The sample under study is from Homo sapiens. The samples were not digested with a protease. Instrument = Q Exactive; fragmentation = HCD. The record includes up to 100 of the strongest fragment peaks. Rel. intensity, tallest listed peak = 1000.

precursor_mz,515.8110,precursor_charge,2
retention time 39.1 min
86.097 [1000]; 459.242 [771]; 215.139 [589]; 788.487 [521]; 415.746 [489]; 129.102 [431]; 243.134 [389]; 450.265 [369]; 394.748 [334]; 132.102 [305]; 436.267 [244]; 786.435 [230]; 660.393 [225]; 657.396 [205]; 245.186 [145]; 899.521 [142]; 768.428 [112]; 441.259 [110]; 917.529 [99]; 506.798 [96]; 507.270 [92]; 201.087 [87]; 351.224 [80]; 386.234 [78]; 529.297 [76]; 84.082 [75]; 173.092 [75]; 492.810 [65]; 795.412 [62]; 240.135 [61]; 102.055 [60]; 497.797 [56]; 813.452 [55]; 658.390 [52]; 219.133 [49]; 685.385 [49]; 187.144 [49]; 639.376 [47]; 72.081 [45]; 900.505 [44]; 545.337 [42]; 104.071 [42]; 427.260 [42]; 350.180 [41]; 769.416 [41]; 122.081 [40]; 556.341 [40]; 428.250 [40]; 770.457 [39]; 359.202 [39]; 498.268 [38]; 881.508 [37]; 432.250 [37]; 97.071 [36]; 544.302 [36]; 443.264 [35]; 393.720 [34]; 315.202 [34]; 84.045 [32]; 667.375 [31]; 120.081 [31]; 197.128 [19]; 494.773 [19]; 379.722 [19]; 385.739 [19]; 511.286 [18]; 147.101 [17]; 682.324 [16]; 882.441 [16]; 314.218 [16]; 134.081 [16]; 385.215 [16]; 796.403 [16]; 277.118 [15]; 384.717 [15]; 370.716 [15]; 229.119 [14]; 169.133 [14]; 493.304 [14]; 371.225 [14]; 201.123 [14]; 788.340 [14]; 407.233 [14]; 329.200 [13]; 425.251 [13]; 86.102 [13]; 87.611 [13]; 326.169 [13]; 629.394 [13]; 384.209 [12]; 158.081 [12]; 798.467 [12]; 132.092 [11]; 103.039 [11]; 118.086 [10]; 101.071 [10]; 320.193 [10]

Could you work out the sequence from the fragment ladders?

The precursor has m/z 515.8110 and charge 2+, which gives a neutral mass of 1029.607 Da.

We read the y series from the C-terminus, starting from water plus a proton (19.018):
y1 132.102: +113.084 = L/I
y2 245.186: +113.084 = L/I
y(n) 660.393: +415.207 = an unread stretch
y(n) 788.487: +128.094 = K
y(n) 917.529: +129.042 = E
Last y ion to whole peptide (MH+): 113.09 = L/I

From the N-terminus, the b series, with one proton (1.007) as its origin:
b2 243.134: +242.127 = tentatively E + L/I, or K + N, order unknown
b3 371.225: +128.091 = K
b4 428.250: +57.025 = G
b5 556.341: +128.091 = K
b6 685.385: +129.044 = E
b7 786.435: +101.050 = T
b8 899.521: +113.086 = L/I
How far from the last b ion to MH+ minus water? 113.08 = L/I

Answer: the peptide is LEKGKETLL, with calculated mass 1029.607 Da. The mass differences alone cannot distinguish L from I.

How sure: high, 99%
Explained peaks:
ion	m/z
imm(E-H2O)	84.045
imm(K-NH3)	84.082
imm(L/I)	86.097
imm(E)	102.055
y1	132.102
a2	215.139
b2	243.134
y2	245.186
internal KGK	314.218
b3	371.225
b7-H2O^2	384.717
y7-H2O^2	385.739
y7-NH3^2	386.234
b7^2	393.720
y7^2	394.748
b4	428.250
b8-H2O^2	441.259
internal EKGK	443.264
b8^2	450.265
b5	556.341
a6	657.396
y6	660.393
b6-H2O	667.375
b6	685.385
b7-H2O	768.428
b7-NH3	769.416
b7	786.435
y7	788.487
b8-H2O	881.508
b8	899.521
y8-NH3	900.505
y8	917.529